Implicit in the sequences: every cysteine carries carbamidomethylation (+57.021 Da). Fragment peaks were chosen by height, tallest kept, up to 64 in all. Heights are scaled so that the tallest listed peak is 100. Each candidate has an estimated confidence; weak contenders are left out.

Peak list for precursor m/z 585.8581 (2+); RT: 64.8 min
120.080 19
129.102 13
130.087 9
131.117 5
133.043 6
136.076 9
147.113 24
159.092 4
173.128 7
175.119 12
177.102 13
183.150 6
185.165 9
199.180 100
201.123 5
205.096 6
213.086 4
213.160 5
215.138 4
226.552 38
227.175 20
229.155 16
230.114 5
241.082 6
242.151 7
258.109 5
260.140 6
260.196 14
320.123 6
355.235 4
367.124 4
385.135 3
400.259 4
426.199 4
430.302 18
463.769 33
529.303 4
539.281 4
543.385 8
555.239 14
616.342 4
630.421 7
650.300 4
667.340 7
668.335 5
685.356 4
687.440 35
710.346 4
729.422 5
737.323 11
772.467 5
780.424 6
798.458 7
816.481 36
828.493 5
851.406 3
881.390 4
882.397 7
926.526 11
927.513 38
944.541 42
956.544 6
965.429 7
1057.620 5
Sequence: LIQEGSLGLIK
Conf.: confident
Next best: none in contention
Formula: C53H95N13O16
Error: -0.3 ppm
Intensity explained: 60%
Cleavages seen: 9 of 10
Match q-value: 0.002
Organism: Fervidobacterium changbaicum
Observed mass: 1169.702 Da
Order taken from the database: G8-L9
Fragment matches:
199.180  a_2
944.541  y_9
927.513  y_9-NH3
816.481  y_8
687.440  y_7
463.769  y_9-H2O 2+
147.113  y_1
227.175  b_2
430.302  y_4
260.196  y_2
129.102  y_1-H2O
926.526  y_9-H2O
130.087  y_1-NH3
543.385  y_5
630.421  y_6
242.151  internal-IQ
173.128  internal-SL-CO
780.424  b_8-H2O
1057.620  y_10
230.114  internal-QE-CO
201.123  internal-SL
258.109  internal-QE
355.235  b_3

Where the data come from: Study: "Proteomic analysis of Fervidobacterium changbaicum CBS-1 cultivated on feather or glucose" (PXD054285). The sample is from Fervidobacterium changbaicum. Sample conditions: strain: CBS-1; genome: CP026721. Proteins were cut into peptides with trypsin. The spectra were recorded on Orbitrap Exploris 480.